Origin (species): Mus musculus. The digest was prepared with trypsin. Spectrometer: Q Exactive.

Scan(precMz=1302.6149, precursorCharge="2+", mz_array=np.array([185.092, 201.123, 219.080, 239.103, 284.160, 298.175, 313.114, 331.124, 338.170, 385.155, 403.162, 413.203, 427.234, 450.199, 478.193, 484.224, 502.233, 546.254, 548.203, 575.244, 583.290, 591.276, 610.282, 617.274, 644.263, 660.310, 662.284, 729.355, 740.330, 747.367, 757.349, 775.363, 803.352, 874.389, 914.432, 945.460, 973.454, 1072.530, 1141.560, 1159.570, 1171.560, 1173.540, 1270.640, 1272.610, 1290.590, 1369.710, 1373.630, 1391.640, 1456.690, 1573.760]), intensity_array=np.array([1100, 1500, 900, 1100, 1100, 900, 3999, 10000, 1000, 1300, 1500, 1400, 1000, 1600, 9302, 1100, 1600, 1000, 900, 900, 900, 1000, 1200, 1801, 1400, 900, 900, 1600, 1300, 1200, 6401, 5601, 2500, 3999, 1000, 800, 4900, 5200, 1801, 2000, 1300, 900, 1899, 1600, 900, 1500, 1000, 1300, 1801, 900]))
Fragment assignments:
int PS 185.092
int SI 201.123
int SM 219.080
y2 239.103
int PSI 298.175
b3-H2O 313.114
b3 331.124
y3 338.170
int SIPD 413.203
a4 450.199
b4 478.193
b5 575.244
int AFWW 591.276
int PDAFW 617.274
b6-H2O 644.263
b6 662.284
y7-H2O 740.330
a7 747.367
b7-H2O 757.349
b7 775.363
int PDAFWW 803.352
b12-H2O 1373.630
b12 1391.640
First choice: DSQFPSIPDAFWWAVVSMTTVGY - probable, 90%
Elemental formula: C123H170N26O35S
Precursor mass error: +4.2 ppm
Bonds covered: 8 of 22
Protein's organism: Mus musculus
Observed mass: 2603.215 Da
Order taken from the database: D1-Q3, P8-W12, W13-T20, G22-Y23